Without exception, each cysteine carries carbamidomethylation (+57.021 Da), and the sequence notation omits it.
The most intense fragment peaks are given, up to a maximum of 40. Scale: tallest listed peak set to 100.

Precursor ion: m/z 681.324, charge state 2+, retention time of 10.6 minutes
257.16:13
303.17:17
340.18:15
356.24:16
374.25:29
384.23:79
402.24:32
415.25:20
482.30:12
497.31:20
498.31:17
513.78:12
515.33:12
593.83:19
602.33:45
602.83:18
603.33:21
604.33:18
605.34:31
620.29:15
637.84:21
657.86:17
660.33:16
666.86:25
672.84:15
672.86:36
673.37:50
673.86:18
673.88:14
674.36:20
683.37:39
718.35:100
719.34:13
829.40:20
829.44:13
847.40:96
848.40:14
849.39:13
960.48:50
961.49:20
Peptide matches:
#1 SAGSVLEDTSMHK [99%]
Formula: C55H92N16O22S
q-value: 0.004
Protein match: Protein BNI4 (BNI4, P53858)
Neutral mass: 1360.633 Da
Labelled peaks: b4 = 303.17; a5 = 374.25; b5-H2O = 384.23; b5 = 402.24; y3 = 415.25; b6-H2O = 497.31; b6 = 515.33; y11^2+ = 602.33; y5 = 603.33; y12^2+ = 637.84; y6 = 718.35; y6 13C = 719.34; y7-H2O = 829.40; y7 = 847.40; y7 13C = 848.40; y8 = 960.48; y8 13C = 961.49

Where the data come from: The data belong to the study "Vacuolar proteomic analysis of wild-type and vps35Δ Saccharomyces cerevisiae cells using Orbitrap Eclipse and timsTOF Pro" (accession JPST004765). The sample was sourced from Saccharomyces cerevisiae. Cleaved with trypsin. Low-resolution MS/MS; allow 0.5 m/z on fragment masses.